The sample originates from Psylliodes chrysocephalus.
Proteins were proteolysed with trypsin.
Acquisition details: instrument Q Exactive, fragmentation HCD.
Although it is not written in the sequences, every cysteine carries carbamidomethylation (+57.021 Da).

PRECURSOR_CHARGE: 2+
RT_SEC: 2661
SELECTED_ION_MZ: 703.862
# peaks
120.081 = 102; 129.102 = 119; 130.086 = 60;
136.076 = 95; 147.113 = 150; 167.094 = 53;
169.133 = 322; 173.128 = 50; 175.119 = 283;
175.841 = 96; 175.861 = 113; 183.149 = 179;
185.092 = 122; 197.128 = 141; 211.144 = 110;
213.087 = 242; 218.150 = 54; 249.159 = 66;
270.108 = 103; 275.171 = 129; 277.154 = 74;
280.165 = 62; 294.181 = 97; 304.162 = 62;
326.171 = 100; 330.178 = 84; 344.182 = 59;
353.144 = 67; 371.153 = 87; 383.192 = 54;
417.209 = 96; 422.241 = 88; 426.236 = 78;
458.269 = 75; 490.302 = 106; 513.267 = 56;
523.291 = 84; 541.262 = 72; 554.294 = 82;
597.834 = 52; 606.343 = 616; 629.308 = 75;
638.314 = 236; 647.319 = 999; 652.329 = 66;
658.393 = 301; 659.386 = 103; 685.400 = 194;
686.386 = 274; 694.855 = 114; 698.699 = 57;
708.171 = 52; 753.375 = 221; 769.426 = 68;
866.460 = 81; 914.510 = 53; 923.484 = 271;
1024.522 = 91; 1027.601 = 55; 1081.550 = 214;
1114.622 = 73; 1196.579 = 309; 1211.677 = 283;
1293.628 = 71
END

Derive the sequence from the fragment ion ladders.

Given a precursor m/z of 703.862 and a charge of 2+, the neutral mass equals 1405.709 Da.

y series | from C-terminus | start H2O + H+ (19.018):
y1 147.113: +128.095 = K
y2 218.150: +71.037 = A
y3 275.171: +57.021 = G
y4 422.241: +147.070 = F
y5 523.291: +101.050 = T
y6 652.329: +129.038 = E
y7 753.375: +101.046 = T
y8 866.460: +113.085 = L/I
y9 923.484: +57.024 = G
y10 1024.522: +101.038 = T
y11 1081.550: +57.028 = G
y12 1196.579: +115.029 = D
y13 1293.628: +97.049 = P
MH+ - last y ion: 113.09 = L/I

We read the b series from the N-terminus, starting from a proton (1.007):
b2 211.144: +210.137 = a gap (could be L/I + P, in either order)
b3 326.171: +115.027 = D
b4 383.192: +57.021 = G
b6 541.262: +158.070 = a gap (could be A + S, or G + T, in either order)

The peptide matched here is LPDGTGLTETFGAK; its mass is calculated as 1405.709 Da. Note that the steps do not separate L from I.

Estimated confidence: high
Fragment matches: 120.081 immonium F | 129.102 y1-18 | 130.086 y1-17 | 147.113 y1 | 183.149 a2 | 185.092 internal-PD-28 | 211.144 b2 | 213.087 internal-PD | 218.150 y2 | 270.108 internal-PDG | 275.171 y3 | 326.171 b3 | 344.182 internal-LTE | 371.153 internal-PDGT | 383.192 b4 | 422.241 y4 | 513.267 a6 | 523.291 y5 | 541.262 b6 | 638.314 y13-18^2+ | 647.319 y13^2+ | 652.329 y6 | 694.855 precursor-18^2+ | 753.375 y7 | 866.460 y8 | 923.484 y9 | 1024.522 y10 | 1081.550 y11 | 1196.579 y12 | 1293.628 y13
Likely co-fragmented peptide: PVPSLQQPAPVFK (2+, m/z 704.40): 197.128 b2 | 294.181 b3 | 490.302 y4 | 658.393 y6 | 914.510 y8 | 1114.622 b11 | 1211.677 y11